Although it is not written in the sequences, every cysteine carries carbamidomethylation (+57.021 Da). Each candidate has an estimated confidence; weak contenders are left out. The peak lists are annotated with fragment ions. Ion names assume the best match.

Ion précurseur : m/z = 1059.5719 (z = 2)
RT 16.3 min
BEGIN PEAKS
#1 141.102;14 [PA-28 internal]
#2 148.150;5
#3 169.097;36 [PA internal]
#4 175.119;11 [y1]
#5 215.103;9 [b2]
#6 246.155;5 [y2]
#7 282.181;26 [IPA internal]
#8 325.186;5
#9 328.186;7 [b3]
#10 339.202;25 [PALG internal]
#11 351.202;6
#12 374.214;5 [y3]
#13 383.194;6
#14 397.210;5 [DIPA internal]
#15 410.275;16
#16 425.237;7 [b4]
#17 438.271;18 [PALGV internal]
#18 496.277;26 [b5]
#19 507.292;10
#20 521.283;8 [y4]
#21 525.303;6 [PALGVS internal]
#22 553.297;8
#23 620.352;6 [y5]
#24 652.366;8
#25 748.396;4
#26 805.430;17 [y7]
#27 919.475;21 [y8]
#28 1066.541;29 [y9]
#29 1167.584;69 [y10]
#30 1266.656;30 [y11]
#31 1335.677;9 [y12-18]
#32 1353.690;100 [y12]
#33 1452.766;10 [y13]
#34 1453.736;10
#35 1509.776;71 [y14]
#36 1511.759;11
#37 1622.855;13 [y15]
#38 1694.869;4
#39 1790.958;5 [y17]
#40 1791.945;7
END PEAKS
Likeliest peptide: VDIPALGVSVTFNGQVFQAR
Probability: 0.99
Mods: none
Molecular formula: C96H152N26O28
Theoretical neutral mass: 2117.1269 Da
Bonds covered: 17 of 19
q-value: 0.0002
Measured neutral mass: 2117.129 Da

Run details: Sample conditions: material: cells. Protease: trypsin. The experiment used Orbitrap Fusion Lumos as its mass spectrometer.